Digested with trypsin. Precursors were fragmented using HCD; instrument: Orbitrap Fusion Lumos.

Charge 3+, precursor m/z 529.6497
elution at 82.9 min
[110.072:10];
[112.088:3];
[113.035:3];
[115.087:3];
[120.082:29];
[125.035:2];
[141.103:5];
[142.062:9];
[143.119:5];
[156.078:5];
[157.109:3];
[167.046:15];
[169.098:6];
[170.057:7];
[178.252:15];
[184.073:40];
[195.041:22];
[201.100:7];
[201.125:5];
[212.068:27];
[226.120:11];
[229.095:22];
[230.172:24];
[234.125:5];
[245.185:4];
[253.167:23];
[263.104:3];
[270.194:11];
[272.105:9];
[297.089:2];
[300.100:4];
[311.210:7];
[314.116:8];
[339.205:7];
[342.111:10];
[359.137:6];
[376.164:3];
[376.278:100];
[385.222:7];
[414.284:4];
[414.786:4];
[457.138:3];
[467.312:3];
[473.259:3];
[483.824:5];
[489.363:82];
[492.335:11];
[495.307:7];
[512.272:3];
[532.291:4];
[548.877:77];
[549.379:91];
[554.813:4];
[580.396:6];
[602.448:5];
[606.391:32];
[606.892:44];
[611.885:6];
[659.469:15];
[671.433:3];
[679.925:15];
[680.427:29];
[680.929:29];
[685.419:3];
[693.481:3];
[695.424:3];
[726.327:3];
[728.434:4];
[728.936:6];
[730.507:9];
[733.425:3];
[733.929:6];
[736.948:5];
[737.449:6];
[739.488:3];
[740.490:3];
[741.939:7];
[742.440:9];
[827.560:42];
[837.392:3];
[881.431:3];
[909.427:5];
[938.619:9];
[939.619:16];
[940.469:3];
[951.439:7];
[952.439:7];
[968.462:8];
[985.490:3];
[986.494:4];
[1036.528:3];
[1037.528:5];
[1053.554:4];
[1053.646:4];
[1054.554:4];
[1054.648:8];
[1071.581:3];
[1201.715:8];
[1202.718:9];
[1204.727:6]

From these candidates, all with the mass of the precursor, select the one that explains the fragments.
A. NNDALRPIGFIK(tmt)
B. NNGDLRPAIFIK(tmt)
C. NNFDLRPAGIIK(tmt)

C, namely NNFDLRPAGIIK(tmt). The b and y ion matches total 6 for A, 6 for B and 16 for C.

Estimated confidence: 99%
What each peak is:
| m/z | ion |
|---|---|
| 112.09 | immonium R-NH3 |
| 120.08 | immonium F |
| 141.10 | int(PA-CO) |
| 169.10 | int(PA) |
| 201.10 | a2+ |
| 212.07 | b2-NH3+ |
| 226.12 | int(PAG) |
| 229.10 | b2+ |
| 230.17 | tag ion |
| 245.19 | y2++ |
| 263.10 | int(FD) |
| 270.19 | int(LR) |
| 339.21 | int(PAGI) |
| 359.14 | b3-NH3+ |
| 376.16 | b3+ |
| 376.28 | y1+ |
| 385.22 | int(DLR) |
| 414.28 | y6++ |
| 414.79 | y6++ iso1 |
| 483.82 | y7-NH3++ |
| 489.36 | y2+ |
| 492.34 | y7++ |
| 532.29 | int(FDLR) |
| 548.88 | y8++ |
| 549.38 | y8++ iso1 |
| 602.45 | y3+ |
| 606.39 | y9++ |
| 606.89 | y9++ iso1 |
| 659.47 | y4+ |
| 679.93 | y10++ |
| 728.43 | y11-NH3++ |
| 728.94 | y11-NH3++ iso1 |
| 730.51 | y5+ |
| 736.95 | y11++ |
| 737.45 | y11++ iso1 |
| 827.56 | y6+ |
| 968.46 | b9-NH3+ |
| 985.49 | b9+ |